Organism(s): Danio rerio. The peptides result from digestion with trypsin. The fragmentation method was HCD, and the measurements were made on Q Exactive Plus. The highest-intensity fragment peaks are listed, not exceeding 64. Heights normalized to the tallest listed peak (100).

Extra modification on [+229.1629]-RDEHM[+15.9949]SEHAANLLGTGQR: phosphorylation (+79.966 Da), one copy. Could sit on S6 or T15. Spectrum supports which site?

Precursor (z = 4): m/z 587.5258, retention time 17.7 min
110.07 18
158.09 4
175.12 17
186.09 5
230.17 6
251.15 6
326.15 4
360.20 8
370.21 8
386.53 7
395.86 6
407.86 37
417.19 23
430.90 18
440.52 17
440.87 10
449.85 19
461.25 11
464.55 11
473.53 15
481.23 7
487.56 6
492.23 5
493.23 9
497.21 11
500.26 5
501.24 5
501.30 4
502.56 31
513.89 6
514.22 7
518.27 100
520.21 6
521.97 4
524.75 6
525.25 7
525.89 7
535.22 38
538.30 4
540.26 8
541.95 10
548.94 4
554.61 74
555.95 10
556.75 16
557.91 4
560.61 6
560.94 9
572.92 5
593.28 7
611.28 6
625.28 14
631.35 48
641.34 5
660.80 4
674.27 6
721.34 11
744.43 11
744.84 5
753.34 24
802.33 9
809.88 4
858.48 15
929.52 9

The site is S6, and the peptide is written [+229.1629]-RDEHM[+15.9949]S[+79.9663]EHAANLLGTGQR. Judged by y(5) at 518.27, b(11)^3+ at 535.22 and y(6) at 631.35, the fit is to S6 and not to T15.

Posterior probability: 99%
Peak labels:
110.07 immonium H
158.09 y(1)-NH3
175.12 y(1)
186.09 int. AN
230.17 whole tag
251.15 b(2)^2+
360.20 y(3)
370.21 int. AANL
449.85 b(8)^3+
461.25 y(4)
473.53 b(9)^3+
492.23 b(6)-H3PO4^2+
497.21 b(10)^3+
500.26 y(5)-H2O
501.24 y(5)-NH3
501.30 b(2)
518.27 y(5)
535.22 b(11)^3+
556.75 b(7)-H3PO4^2+
572.92 b(12)^3+
625.28 b(8)-H3PO4^2+
631.35 y(6)
660.80 b(9)-H3PO4^2+
674.27 b(8)^2+
744.43 y(7)
753.34 b(11)-H3PO4^2+
802.33 b(11)^2+
809.88 b(12)-H3PO4^2+
858.48 y(8)
929.52 y(9)